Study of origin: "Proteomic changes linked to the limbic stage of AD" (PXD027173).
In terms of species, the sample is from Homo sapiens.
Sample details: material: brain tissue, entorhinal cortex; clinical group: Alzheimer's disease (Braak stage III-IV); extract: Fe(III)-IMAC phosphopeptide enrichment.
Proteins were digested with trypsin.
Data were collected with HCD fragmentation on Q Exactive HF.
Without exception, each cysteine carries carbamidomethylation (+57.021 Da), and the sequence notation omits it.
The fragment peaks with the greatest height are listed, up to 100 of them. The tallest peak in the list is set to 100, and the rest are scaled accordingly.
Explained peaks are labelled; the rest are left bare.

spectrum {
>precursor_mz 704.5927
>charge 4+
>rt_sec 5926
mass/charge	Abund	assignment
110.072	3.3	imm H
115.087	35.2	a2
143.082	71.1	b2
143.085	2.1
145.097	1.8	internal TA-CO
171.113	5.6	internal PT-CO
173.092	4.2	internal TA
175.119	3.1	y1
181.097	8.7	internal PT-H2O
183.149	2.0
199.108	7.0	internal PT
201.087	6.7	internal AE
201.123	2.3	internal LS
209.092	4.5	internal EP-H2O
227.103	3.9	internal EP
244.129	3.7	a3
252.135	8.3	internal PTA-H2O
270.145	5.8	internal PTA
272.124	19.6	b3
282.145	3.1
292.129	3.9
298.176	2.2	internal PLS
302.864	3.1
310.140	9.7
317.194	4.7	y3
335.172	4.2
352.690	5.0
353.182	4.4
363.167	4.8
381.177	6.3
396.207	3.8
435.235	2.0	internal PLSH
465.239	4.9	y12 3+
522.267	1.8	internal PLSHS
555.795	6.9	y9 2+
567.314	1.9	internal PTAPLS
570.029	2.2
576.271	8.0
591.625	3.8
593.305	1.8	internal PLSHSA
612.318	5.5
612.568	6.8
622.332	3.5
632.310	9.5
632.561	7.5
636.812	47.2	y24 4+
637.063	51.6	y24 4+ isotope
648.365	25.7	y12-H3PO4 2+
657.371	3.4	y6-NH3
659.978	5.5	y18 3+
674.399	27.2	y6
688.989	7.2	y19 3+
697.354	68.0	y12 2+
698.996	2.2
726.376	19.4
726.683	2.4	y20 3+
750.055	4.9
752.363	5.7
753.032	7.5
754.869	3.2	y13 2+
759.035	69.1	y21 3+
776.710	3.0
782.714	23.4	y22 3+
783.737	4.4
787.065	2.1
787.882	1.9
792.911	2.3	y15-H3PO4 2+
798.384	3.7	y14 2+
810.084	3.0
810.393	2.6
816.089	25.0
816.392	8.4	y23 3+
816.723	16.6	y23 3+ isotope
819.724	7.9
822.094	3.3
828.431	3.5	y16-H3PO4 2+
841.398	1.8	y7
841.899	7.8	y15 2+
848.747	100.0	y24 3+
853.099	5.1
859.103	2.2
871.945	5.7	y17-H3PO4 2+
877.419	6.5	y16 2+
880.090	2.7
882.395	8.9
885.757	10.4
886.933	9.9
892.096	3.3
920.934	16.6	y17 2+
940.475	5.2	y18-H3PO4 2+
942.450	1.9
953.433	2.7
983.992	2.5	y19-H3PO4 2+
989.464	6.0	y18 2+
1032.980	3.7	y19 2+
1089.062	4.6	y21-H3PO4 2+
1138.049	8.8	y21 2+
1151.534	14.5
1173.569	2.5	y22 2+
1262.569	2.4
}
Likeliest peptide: AAEPTAPLSHSASSDPADRLS(+79.97)PFLAAR (prob. 99%)
Modified residues: phosphorylation on S21
Molecular formula: C118H188N35O43P
Calculated monoisotopic mass: 2814.3338 Da
Precursor error: +2.8 ppm
Explained intensity: 75%
Bond coverage: 19 of 26
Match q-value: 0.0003
Observed mass: 2814.342 Da
Termini: one end was not made by the enzyme
Order not fixed by the main ion series: P16-D18, R19-L20, P22-L24